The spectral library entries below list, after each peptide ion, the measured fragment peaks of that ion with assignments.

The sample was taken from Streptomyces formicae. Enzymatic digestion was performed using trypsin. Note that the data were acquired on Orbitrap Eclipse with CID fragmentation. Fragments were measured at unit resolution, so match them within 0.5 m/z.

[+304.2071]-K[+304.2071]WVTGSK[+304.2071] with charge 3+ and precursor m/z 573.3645
    230.1	5
    369.2	12 = b1^2
    369.7	6
    451.2	10 = y1
    462.3	12 = b2^2
    462.9	12
    511.8	39 = b3^2
    512.3	33
    512.9	7
    517.3	6
    520.6	7
    538.5	22 = y2
    539.1	8
    547.6	44
    552.8	11
    559.1	10
    562.3	21 = b4^2
    562.9	16
    565.1	8
    567.5	14 = parent-H2O^3
    595.4	13 = y3
    634.9	6 = b6^2
    696.4	26 = y4
    697.4	14 = y4+i
    743.8	6
    744.3	5
    744.8	6
    745.4	19
    779.5	34
    780.0	100
    780.5	30
    781.0	55
    781.5	57
    781.9	78
    782.4	74
    783.0	100
    795.4	11 = y5
    796.5	12
    981.5	7 = y6
    982.5	8
Estimated probability: 99%

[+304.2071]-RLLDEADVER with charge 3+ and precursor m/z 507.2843
    175.0	8 = y1
    353.2	4
    401.7	73 = b4^2
    402.3	10
    403.2	44 = y3
    404.1	4 = y3+i
    444.3	3
    466.3	12 = b5^2
    466.8	4
    479.2	7
    489.2	16
    490.1	4
    493.2	7
    496.8	5
    498.3	11
    501.4	6
    518.2	4 = y4
    557.4	8 = b2-NH3
    559.4	100 = b7^2
    589.3	11 = y5
    608.8	11 = b8^2
    609.4	4
    659.4	4 = a3
    673.0	3
    673.4	51 = b9^2
    673.9	19
    680.3	17
    680.8	14
    681.3	7
    681.8	21
    682.3	30
    682.8	28
    683.3	19
    683.9	4
    695.8	6
    696.2	4
    718.4	28 = y6
    719.2	3 = y6+i
    719.5	4
    833.3	4 = y7
Estimated probability: 99%